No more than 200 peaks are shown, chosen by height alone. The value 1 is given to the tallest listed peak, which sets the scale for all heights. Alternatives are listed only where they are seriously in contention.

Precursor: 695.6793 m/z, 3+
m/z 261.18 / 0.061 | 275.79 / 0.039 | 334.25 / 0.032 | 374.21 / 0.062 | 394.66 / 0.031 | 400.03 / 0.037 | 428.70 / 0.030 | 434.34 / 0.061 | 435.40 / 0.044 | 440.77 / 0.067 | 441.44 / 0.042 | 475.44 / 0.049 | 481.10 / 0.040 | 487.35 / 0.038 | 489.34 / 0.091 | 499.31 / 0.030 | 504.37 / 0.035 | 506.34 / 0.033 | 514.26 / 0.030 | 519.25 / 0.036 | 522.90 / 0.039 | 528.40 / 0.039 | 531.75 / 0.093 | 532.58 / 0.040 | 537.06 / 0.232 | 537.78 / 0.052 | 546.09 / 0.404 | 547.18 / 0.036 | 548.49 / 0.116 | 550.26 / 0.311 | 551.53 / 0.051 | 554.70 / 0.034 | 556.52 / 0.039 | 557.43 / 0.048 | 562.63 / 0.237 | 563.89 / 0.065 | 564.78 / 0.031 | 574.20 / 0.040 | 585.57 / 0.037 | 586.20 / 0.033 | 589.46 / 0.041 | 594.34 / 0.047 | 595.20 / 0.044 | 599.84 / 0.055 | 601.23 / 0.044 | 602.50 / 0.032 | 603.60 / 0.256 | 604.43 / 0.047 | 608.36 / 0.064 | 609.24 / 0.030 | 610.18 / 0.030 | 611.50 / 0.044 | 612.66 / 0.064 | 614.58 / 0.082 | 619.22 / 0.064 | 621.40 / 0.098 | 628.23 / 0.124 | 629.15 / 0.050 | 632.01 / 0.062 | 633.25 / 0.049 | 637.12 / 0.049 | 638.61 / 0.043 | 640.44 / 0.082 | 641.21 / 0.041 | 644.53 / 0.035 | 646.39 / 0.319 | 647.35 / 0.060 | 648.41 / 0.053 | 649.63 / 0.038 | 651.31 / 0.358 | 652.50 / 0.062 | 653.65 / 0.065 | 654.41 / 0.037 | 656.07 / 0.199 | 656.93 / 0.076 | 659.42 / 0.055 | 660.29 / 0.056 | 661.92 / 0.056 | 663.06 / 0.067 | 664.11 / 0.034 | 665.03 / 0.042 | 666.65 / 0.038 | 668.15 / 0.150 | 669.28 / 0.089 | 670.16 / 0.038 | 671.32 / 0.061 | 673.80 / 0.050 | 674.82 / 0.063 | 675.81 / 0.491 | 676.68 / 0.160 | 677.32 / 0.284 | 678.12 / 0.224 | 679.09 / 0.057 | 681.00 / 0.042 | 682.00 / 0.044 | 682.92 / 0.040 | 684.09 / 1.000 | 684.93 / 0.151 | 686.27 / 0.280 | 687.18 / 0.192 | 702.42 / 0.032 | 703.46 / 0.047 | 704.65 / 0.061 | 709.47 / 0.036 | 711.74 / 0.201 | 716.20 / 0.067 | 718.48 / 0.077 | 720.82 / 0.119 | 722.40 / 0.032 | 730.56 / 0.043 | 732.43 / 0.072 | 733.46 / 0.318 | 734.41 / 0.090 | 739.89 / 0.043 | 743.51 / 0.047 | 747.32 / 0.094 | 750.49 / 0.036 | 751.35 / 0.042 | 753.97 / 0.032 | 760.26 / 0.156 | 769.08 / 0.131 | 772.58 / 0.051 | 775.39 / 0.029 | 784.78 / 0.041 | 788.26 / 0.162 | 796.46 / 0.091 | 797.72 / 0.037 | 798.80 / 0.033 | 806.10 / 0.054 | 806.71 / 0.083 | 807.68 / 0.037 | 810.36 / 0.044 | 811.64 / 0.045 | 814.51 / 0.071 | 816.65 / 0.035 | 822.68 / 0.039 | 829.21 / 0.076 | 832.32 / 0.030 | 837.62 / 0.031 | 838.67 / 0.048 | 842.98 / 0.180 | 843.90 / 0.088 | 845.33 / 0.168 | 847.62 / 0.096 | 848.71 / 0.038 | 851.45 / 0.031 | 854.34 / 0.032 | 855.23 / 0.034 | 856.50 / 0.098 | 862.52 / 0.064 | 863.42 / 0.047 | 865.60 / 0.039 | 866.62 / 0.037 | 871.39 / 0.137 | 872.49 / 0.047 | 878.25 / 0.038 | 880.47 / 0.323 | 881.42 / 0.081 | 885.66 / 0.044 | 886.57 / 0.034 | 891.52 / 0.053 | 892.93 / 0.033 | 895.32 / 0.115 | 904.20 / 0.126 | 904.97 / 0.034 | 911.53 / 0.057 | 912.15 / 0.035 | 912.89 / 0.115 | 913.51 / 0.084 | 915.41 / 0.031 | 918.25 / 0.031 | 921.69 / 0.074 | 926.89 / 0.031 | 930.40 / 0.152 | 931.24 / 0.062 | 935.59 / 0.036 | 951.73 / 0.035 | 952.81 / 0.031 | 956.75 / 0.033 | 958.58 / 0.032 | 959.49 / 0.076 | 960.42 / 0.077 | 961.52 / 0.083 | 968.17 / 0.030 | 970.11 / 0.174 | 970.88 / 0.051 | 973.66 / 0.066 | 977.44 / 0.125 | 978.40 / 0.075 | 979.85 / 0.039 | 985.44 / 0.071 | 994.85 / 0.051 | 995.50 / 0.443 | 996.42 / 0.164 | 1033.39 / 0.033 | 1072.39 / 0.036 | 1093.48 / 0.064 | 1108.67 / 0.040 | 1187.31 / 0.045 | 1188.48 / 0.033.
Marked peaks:
261.18,y2
646.39,y6
733.46,y7
880.47,y8
995.50,y9
1108.67,y10
640.44,y12++
747.32,y14++
977.44,b9
546.09,b10++
677.32,b12++
720.82,b13++
856.50,b16++
912.89,b17++
847.62,b16-H2O++
904.20,b17-H2O++
489.34,b9++ or y9-H2O++
647.35,y6 isotope
734.41,y7 isotope
881.42,y8 isotope
978.40,b9 isotope
996.42,y9 isotope
Peptide candidates:
1. EGNKYTIGNIDFSGNTLNK (confidence 0.99)
PTMs: none
Calculated mass: 2084.0174 Da
Matched intensity: 21%

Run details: Species in the dataset: Bathymodiolus thermophilus and Bathymodiolus azoricus. Experimental condition: material: gill tissue. The proteins underwent trypsin digestion. Expect fragment mass errors of up to 0.5 m/z.